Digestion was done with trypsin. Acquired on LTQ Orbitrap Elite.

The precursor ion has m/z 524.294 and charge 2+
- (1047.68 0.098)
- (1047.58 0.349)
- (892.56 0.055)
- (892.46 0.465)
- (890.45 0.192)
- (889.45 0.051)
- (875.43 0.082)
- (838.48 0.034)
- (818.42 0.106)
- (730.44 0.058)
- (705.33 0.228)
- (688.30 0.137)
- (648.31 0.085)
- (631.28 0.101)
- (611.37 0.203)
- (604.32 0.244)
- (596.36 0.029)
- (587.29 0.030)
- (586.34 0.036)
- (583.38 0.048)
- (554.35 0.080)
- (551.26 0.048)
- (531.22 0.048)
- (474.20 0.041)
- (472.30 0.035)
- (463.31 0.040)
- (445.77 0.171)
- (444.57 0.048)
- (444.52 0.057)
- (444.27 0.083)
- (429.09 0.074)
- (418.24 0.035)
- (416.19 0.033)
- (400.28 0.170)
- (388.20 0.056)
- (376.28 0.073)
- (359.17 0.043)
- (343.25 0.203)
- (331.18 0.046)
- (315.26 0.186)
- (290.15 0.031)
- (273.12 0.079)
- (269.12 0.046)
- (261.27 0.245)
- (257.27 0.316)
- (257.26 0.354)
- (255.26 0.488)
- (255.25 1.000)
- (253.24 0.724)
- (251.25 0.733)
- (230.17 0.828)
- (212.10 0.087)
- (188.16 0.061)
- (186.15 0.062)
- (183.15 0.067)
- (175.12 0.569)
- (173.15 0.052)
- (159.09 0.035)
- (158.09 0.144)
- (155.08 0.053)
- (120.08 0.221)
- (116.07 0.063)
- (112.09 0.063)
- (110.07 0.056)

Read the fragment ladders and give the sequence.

Neutral precursor mass: 1046.573 Da, from m/z 524.294 at charge 2+.

y series read C-terminus first; origin at water plus a proton (19.018):
y1 175.12: +156.10 = R
y2 290.15: +115.03 = D
y? 551.26: +261.11 = a gap consistent with F + N
y? 648.31: +97.05 = P
y? 705.33: +57.02 = G
Delta (MH+ - last y): 342.25 = L/I with the terminal +229.16

The b series is read from the N-terminus and starts from a proton (1.007):
b1 343.25: +342.24 = L/I with the terminal +229.16
b2 400.28: +57.03 = G
b4 554.35: +154.07 = a gap consistent with G + P
b5 611.37: +57.02 = G
Whole peptide (MH+, less water) minus the last b ion: 418.20 = an unresolved gap

The complement of y 551.26 lies 57.02 from b 554.35: G
The complement of y 290.15 lies 147.07 from b 611.37: F

The spectrum matches [TMT6plex]-LGPGGFDR, whose calculated mass is 1046.571 Da. Note that the steps do not separate L from I.

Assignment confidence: 99%
Assignments:
- tag ion, 230.17
- y1, 175.12
- parent, 1047.58
- y7, 705.33
- imm(F), 120.08
- b1, 343.25
- b5, 611.37
- a1, 315.26
- b2, 400.28
- y1-NH3, 158.09
- y7-NH3, 688.30
- y6-NH3, 631.28
- int GPG, 212.10
- y6, 648.31
- b4, 554.35
- y2-NH3, 273.12
- imm(R-NH3), 112.09
- a5, 583.38
- y5, 551.26
- int GPGG, 269.12
- int PGGF, 359.17
- int PGGFD, 474.20
- y2, 290.15